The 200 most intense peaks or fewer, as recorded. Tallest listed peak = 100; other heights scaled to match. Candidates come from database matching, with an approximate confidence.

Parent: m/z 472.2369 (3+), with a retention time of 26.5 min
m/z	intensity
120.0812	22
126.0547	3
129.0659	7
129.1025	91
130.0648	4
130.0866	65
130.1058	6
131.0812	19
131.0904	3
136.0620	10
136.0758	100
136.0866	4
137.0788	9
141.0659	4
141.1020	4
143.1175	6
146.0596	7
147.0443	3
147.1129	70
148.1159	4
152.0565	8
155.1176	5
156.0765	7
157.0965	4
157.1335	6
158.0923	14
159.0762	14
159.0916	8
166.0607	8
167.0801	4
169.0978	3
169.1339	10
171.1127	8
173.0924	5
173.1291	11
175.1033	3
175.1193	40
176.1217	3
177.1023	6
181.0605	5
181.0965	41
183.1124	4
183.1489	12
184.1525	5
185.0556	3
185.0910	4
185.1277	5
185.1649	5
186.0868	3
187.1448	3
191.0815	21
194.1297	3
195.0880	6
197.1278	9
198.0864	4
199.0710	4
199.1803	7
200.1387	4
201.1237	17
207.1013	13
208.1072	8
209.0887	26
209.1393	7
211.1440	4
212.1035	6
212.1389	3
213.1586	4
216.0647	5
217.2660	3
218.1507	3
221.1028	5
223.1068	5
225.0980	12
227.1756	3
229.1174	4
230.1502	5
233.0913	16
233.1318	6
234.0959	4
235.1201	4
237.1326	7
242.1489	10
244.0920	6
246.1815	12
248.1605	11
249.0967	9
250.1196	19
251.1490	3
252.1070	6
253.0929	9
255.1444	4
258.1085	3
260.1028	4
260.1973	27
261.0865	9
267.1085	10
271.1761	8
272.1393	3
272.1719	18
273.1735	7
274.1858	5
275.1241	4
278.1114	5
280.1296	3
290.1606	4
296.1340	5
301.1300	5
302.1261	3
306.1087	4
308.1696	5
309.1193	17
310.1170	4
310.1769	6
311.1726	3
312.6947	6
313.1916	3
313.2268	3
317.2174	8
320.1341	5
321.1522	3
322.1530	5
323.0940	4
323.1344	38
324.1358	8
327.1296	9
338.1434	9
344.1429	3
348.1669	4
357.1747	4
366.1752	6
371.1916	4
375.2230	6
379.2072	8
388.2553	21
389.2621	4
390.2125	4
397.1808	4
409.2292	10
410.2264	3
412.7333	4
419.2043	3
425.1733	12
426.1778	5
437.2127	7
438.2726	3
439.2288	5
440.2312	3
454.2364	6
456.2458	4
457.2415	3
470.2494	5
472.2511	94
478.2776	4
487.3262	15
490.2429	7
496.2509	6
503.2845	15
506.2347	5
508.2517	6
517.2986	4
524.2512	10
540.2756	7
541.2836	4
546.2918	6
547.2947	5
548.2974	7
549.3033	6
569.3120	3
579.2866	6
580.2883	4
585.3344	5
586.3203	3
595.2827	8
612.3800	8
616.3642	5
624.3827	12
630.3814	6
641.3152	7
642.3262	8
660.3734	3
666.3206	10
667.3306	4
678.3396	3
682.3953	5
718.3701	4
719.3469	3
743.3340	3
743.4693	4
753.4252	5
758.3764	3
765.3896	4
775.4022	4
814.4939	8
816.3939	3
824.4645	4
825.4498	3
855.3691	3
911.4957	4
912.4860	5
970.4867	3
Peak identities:
| m/z | ion |
|---|---|
| 147.1129 | y1 |
| 246.1815 | y2 |
| 317.2174 | y3 |
| 388.2553 | y4 |
| 487.3262 | y5 |
| 624.3827 | y6 |
| 312.6947 | y6^2 |
| 753.4252 | y7 |
| 824.4645 | y8 |
| 412.7333 | y8^2 |
| 911.4957 | y9 |
| 456.2458 | y9^2 |
| 129.1025 | y1-H2O |
| 130.0866 | y1-NH3 |
| 323.1344 | b3-H2O |
| 242.1489 | VAA internal |
| 308.1696 | HVA internal |
| 320.1341 | AEH-H2O internal |
| 338.1434 | AEH internal |
| 348.1669 | EHV-H2O internal |
| 366.1752 | EHV internal |
| 379.2072 | HVAA internal |
| 437.2127 | AEHV internal |
| 136.0758 | imm(Y) |
| 130.1058 | y1-H2O M+1 |
| 131.0904 | y1-NH3 M+1 |
| 137.0788 | imm(Y) M+1 |
| 148.1159 | y1 M+1 |
| 324.1358 | b3-H2O M+1 |
| 389.2621 | y4 M+1 |
Sequences that fit:
#1 EPNYSAEHVAAVK (very high, 99%)
Calculated mass: 1413.6888 Da; Precursor mass error: +0.0 ppm; Bonds covered: 9 of 12; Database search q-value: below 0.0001; Species: Proteus mirabilis; Stretches of unproven order: E1-Y4
Probable second peptide in the scan: AHSLSGSMTTTYR, 3+, precursor 471.23. Ions: y1 175.1193, b3 296.1340, y3 439.2288, b5 496.2509, y4 540.2756

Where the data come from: The study's record names Candida albicans and Proteus mirabilis HI4320. Recorded for this sample: strain: HI4320; medium: KBM cell culture medium; treatment: none (unconditioned medium); time: 5 h. Protein digestion was performed with trypsin. Instrument for these spectra: Q Exactive HF.